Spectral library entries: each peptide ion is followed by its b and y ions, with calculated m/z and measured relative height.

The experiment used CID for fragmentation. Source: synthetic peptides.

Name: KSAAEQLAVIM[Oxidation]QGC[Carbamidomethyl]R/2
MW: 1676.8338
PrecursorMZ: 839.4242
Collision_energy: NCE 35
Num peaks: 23
392.171 125 y(3)
487.251 187 b(5)
520.230 312 y(4)
615.310 62 b(6)
667.265 562 y(5)
728.394 437 b(7)
752.368 125 b(14)^2
775.377 250 y(14)^2
780.349 874 y(6)
799.431 562 b(8)
879.418 562 y(7)
898.499 500 b(9)
950.455 999 y(8)
1011.583 500 b(10)
1063.539 437 y(9)
1158.619 125 b(11)
1191.597 437 y(10)
1286.677 62 b(12)
1320.640 187 y(11)
1391.677 62 y(12)
1462.714 62 y(13)
1503.729 62 b(14)
1549.746 62 y(14)

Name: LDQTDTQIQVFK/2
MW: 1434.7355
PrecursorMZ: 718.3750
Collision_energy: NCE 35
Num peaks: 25
229.118 49 b(2)
294.181 487 y(2)
357.177 183 b(3)
381.729 24 y(6)^2
393.250 463 y(3)
432.253 12 y(7)^2
458.225 171 b(4)
521.308 999 y(4)
540.290 24 y(9)^2
573.251 378 b(5)
604.320 938 y(10)^2
634.392 585 y(5)
661.833 110 y(11)^2
674.299 231 b(6)
762.451 414 y(6)
802.358 256 b(7)
863.499 877 y(7)
915.442 548 b(8)
978.525 914 y(8)
1043.500 366 b(9)
1079.573 901 y(9)
1142.569 609 b(10)
1207.632 85 y(10)
1289.637 353 b(11)
1322.659 37 y(11)

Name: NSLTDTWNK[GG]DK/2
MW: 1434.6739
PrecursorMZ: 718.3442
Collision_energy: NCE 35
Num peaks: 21
262.140 80 y(2)
315.166 290 b(3)
416.214 140 b(4)
504.278 170 y(3)
510.741 30 y(7)^2
531.241 80 b(5)
561.265 90 y(8)^2
587.778 10 b(9)^2
618.321 999 y(4)
632.289 120 b(6)
645.291 10 b(10)^2
661.323 589 y(10)^2
804.400 410 y(5)
818.368 40 b(7)
905.448 420 y(6)
932.411 40 b(8)
1020.474 589 y(7)
1121.522 909 y(8)
1174.549 90 b(9)
1234.606 120 y(9)
1289.576 90 b(10)

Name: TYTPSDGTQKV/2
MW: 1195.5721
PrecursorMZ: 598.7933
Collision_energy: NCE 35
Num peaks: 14
246.181 21 y(2)
265.118 340 b(2)
366.166 340 b(3)
416.214 42 y(8)^2
466.738 489 y(9)^2
532.309 213 y(5)
540.254 42 b(10)^2
550.251 42 b(5)
647.336 42 y(6)
665.278 21 b(6)
734.368 42 y(7)
831.421 999 y(8)
932.468 723 y(9)
951.405 64 b(9)

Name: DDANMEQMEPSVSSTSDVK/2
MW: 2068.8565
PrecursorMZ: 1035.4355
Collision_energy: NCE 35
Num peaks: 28
448.240 20 y(4)
547.182 30 b(5)
549.288 10 y(5)
636.320 30 y(6)
676.224 30 b(6)
723.352 230 y(7)
804.283 40 b(7)
822.420 20 y(8)
827.869 10 y(15)^2
884.890 30 y(16)^2
909.452 20 y(9)
920.409 20 y(17)^2
935.323 110 b(8)
1006.505 999 y(10)
1064.366 290 b(9)
1135.548 280 y(11)
1161.419 10 b(10)
1248.451 20 b(11)
1266.588 160 y(12)
1347.519 120 b(12)
1394.647 110 y(13)
1434.551 30 b(13)
1521.583 10 b(14)
1523.689 100 y(14)
1622.631 20 b(15)
1654.730 20 y(15)
1824.690 30 b(17)
1923.758 30 b(18)

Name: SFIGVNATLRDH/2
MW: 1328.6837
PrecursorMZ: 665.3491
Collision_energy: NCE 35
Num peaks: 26
235.108 110 b(2)
271.104 70 y(2)
348.192 60 b(3)
405.213 130 b(4)
413.712 60 y(7)^2
427.205 140 y(3)
463.246 50 y(8)^2
491.757 420 y(9)^2
504.282 100 b(5)
530.301 30 b(10)^2
540.289 240 y(4)
548.299 809 y(10)^2
587.814 20 b(11)^2
618.325 30 b(6)
621.833 60 y(11)^2
641.337 310 y(5)
689.362 130 b(7)
712.374 300 y(6)
790.409 20 b(8)
826.417 999 y(7)
903.493 20 b(9)
925.485 160 y(8)
982.506 629 y(9)
1059.595 140 b(10)
1095.591 100 y(10)
1174.621 350 b(11)

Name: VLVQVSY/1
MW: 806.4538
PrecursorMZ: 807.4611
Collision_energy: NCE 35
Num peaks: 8
269.113 30 y(2)
312.228 90 b(3)
368.182 20 y(3)
440.287 450 b(4)
496.240 150 y(4)
539.355 999 b(5)
595.309 100 y(5)
626.387 559 b(6)

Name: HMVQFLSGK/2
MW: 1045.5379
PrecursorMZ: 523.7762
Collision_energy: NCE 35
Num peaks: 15
204.134 50 y(2)
269.107 440 b(2)
291.166 120 y(3)
368.175 70 b(3)
404.250 50 y(4)
455.247 20 y(8)^2
496.234 100 b(4)
551.319 80 y(5)
643.302 70 b(5)
679.377 190 y(6)
756.386 130 b(6)
778.446 999 y(7)
843.418 70 b(7)
900.440 60 b(8)
909.486 480 y(8)

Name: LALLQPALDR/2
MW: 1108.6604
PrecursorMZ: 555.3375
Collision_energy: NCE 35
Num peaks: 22
175.119 20 y(1)
185.128 60 b(2)
286.164 20 y(5)^2
290.146 40 y(2)
298.213 230 b(3)
350.193 40 y(6)^2
403.230 20 y(3)
406.735 20 y(7)^2
411.297 200 b(4)
463.277 320 y(8)^2
474.267 40 y(4)
498.795 150 y(9)^2
539.355 470 b(5)
571.320 999 y(5)
636.408 30 b(6)
699.378 509 y(6)
707.445 40 b(7)
812.462 220 y(7)
820.529 30 b(8)
925.547 90 y(8)
935.556 20 b(9)
996.584 20 y(9)

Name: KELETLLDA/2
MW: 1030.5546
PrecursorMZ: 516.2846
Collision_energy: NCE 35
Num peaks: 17
205.082 370 y(2)
258.145 20 b(2)
318.166 130 y(3)
357.705 20 b(6)^2
371.229 90 b(3)
414.247 120 b(7)^2
431.250 120 y(4)
471.761 759 b(8)^2
500.271 250 b(4)
532.298 130 y(5)
601.319 180 b(5)
661.340 70 y(6)
714.403 430 b(6)
774.424 40 y(7)
827.487 999 b(7)
903.467 10 y(8)
942.514 140 b(8)

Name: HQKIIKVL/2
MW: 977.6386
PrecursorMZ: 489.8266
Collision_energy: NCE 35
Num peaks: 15
231.170 60 y(2)
266.125 80 b(2)
357.268 20 y(6)^2
359.265 60 y(3)
374.745 310 b(6)^2
394.220 10 b(3)
421.297 30 y(7)^2
424.279 999 b(7)^2
472.349 230 y(4)
507.304 10 b(4)
585.433 30 y(5)
620.388 100 b(5)
713.528 110 y(6)
748.483 70 b(6)
841.587 40 y(7)